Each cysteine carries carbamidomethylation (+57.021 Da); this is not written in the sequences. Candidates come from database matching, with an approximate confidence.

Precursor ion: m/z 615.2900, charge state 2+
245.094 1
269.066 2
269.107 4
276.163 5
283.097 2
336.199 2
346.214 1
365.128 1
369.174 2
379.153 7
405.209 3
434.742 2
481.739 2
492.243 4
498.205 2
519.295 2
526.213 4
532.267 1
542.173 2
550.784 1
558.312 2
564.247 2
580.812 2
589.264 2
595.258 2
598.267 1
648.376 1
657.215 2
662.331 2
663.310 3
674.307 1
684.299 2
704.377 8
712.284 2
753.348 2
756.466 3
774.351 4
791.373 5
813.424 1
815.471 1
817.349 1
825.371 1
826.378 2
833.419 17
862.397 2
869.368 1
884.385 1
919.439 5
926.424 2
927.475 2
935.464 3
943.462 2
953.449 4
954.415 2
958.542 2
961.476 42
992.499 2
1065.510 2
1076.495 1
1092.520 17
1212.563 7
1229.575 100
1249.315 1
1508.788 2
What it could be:
1) HMQEWLETR (confidence 99%)
Modifications: none
Monoisotopic mass: 1228.5659 Da
Bonds covered: 7 of 8
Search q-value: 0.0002
Protein: Acylphosphatase-1 (ACYP1, P07311)
Observed mass: 1228.565 Da
Order not shown by the fragments: T8-R9
Assignments: [(276.163, "y_2"), (405.209, "y_3"), (704.377, "y_5"), (833.419, "y_6"), (961.476, "y_7"), (1092.520, "y_8"), (269.107, "b_2"), (526.213, "b_4"), (712.284, "b_5"), (825.371, "b_6"), (954.415, "b_7"), (943.462, "y_7-H2O"), (379.153, "b_3-H2O"), (369.174, "a_3"), (926.424, "a_7"), (1229.575, "prec")]

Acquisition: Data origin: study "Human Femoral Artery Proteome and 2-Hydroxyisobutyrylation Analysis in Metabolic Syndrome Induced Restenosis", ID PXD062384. The sample under study is from Homo sapiens. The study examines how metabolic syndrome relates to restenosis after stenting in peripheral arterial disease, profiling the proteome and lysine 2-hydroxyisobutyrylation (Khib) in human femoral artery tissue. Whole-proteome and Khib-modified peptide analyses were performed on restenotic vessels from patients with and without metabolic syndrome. enzyme=trypsin. Instrument = timsTOF Pro. Fragments with a clear isotope pattern were recalculated as singly charged ions.